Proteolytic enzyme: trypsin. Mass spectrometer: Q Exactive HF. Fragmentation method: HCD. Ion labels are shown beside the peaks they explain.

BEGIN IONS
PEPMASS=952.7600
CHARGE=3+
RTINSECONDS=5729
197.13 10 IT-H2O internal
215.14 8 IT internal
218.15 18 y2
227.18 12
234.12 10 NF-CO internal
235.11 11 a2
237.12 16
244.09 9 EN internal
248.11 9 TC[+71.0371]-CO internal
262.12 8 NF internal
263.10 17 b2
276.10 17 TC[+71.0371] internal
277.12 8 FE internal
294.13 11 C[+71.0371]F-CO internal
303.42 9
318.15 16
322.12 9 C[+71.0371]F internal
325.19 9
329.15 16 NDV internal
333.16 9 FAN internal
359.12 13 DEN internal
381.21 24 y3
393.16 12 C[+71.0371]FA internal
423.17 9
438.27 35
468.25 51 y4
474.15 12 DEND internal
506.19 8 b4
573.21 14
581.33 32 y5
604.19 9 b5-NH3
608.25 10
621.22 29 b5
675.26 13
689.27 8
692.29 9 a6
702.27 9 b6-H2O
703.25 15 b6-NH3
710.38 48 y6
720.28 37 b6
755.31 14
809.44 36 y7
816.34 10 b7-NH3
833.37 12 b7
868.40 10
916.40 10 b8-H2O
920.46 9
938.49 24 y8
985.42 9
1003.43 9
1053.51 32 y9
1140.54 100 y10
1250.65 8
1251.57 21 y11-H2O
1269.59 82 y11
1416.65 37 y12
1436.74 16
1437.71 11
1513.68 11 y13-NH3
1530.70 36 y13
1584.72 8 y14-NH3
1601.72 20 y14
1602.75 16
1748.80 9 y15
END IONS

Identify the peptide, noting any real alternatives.
1) FDENDVITC[+71.0371]FANFESDEVELSYAK: 99%

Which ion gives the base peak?
You are looking at y10 at m/z 1140.54, which corresponds to the last 10 residues (SDEVELSYAK), charge 1+.